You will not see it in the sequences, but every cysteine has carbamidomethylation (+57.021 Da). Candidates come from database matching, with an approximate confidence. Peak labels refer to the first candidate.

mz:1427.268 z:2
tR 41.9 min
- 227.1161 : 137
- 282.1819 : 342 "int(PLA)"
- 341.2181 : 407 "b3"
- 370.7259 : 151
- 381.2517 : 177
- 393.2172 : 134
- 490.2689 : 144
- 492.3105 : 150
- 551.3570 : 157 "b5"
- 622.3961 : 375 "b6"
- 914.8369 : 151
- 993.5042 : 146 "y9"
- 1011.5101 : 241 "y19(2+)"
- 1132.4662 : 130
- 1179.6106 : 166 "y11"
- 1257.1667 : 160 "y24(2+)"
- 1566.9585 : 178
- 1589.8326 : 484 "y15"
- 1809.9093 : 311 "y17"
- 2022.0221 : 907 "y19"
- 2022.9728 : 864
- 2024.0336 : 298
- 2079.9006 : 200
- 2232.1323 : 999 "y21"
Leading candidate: VIQPLAPIPDGYPELASVNFGNSTVVR, probability 90%
Mods: none; Share of listed intensity explained: 63%; Bond coverage: 8 of 26; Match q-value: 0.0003; Residues whose order the peaks leave open: V1-Q3, P4-L5, P7-I8, P9-D10, G11-Y12, P13-A16, S17-V18, N19-R27

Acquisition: The sample: organism: Plasmodium falciparum; strain: NF54; extract: streptavidin pull-down of biotinylated proteins; method: nanoLC-MS/MS Orbitrap Exploris 480 DDA positive mode. Proteins were cut into peptides with trypsin. The spectra were recorded with HCD fragmentation.